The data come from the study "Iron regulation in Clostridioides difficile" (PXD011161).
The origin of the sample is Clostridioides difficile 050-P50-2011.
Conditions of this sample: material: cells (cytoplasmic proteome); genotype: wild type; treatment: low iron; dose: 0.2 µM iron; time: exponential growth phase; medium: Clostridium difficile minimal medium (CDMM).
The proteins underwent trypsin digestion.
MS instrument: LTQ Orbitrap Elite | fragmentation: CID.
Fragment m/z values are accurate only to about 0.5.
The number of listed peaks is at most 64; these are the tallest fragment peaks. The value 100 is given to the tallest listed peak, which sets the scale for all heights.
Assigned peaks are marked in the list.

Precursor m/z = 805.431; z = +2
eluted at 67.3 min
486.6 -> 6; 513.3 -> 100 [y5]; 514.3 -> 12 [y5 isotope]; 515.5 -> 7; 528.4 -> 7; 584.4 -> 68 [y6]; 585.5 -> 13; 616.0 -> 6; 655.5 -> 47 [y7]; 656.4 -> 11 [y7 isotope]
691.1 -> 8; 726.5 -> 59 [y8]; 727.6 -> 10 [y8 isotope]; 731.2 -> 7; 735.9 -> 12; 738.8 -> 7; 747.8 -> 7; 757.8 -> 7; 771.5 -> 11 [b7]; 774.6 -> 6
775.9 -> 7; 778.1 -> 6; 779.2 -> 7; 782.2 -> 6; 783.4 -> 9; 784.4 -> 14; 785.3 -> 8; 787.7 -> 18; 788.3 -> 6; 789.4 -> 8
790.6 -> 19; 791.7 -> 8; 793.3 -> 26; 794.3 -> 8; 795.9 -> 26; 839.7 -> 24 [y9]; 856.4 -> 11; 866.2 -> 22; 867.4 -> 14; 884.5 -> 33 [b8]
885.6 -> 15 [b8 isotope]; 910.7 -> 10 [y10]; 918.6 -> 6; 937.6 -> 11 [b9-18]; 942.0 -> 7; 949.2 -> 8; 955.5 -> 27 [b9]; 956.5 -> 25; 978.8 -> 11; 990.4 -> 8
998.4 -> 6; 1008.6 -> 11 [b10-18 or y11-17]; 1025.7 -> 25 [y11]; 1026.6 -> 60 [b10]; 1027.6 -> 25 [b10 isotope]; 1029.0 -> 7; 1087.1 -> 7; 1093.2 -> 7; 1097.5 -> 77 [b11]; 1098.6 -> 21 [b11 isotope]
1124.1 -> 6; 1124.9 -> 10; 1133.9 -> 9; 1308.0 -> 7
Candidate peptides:
- EDQLVDALAAAPIAGR [0.99]
Modified residues: none
Molecular formula: C69H116N20O24
Matched intensity: 60%
Backbone bonds with an ion: 7 of 15
Source protein: Precursor of the S-layer proteins (slpA, Q183M8)
Organism: Clostridioides difficile
Observed mass: 1608.847 Da